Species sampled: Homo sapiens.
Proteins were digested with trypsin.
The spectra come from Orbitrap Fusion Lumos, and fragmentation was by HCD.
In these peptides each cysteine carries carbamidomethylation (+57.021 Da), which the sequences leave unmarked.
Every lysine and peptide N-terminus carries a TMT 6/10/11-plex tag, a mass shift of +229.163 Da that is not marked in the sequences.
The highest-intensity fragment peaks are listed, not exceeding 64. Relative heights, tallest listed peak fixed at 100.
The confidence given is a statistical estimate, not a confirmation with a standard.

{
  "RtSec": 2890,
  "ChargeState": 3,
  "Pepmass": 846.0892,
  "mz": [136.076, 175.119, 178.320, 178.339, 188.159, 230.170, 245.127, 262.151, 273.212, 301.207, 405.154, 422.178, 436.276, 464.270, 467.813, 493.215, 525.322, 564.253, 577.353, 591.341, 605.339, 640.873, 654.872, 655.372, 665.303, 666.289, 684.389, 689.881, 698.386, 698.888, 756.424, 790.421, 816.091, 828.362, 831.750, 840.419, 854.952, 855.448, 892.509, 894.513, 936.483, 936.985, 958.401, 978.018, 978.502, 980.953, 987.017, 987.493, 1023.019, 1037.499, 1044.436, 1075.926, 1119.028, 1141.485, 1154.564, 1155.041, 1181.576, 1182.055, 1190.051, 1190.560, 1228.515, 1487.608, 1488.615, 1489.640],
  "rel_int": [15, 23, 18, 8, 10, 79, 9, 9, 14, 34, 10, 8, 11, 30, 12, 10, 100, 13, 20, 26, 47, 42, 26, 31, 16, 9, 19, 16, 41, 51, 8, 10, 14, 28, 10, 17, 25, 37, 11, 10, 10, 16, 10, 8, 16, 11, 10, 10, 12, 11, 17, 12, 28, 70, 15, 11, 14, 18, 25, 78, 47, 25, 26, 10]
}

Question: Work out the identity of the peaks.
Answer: 136.076 -> imm Y; 175.119 -> y1; 230.170 -> tag ion; 245.127 -> y2-NH3; 262.151 -> y2; 273.212 -> a1; 301.207 -> b1; 405.154 -> y3-NH3; 422.178 -> y3; 436.276 -> a2; 464.270 -> b2; 467.813 -> b4++; 493.215 -> y4; 525.322 -> b5++; 564.253 -> y5; 577.353 -> b3; 605.339 -> b6++; 654.872 -> b7++; 655.372 -> b7++ 13C; 665.303 -> y6; 689.881 -> b8-NH3++; 698.386 -> b8++; 698.888 -> b8++ 13C; 790.421 -> b10++; 828.362 -> y7; 840.419 -> parent-NH3+++; 854.952 -> b11++; 855.448 -> b11++ 13C; 936.483 -> b12++; 936.985 -> b12++ 13C; 978.502 -> b13-NH3++; 987.017 -> b13++; 1044.436 -> y9; 1141.485 -> y10; 1181.576 -> b17++; 1228.515 -> y11; 1487.608 -> y13; 1488.615 -> y13 13C

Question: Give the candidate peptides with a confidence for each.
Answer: AYIKDCVSPSEYTAACSR - 99%